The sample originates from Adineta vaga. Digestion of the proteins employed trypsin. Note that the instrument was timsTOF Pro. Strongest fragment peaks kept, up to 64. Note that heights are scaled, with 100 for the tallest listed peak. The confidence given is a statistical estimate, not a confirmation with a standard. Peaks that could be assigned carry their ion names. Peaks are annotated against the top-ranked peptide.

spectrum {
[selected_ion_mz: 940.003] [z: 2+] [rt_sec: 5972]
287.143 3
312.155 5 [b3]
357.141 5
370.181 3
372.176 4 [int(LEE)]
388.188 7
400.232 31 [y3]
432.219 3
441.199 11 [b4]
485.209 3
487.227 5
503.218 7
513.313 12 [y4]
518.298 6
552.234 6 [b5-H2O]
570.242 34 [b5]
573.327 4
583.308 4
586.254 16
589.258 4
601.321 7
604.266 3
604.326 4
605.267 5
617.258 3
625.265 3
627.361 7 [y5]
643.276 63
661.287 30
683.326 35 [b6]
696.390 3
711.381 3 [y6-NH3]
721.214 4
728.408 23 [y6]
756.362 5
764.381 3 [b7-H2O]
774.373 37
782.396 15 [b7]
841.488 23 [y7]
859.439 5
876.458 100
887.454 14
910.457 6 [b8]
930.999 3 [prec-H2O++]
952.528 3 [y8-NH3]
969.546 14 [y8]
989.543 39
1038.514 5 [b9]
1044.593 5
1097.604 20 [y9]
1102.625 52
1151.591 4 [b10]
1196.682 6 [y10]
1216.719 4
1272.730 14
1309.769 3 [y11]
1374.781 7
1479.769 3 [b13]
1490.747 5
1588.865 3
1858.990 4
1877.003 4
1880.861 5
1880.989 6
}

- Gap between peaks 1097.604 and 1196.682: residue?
  The match is valine (V): gap 99.078, residue mass 99.068.

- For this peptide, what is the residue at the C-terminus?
  R, arginine.

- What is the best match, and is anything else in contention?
  [-17.0265]-QSLEELVQQLTNLPQR (confidence 0.99)

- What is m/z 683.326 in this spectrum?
  Ion b6 is the peak at m/z 683.326: the first 6 residues (QSLEEL), charge 1+.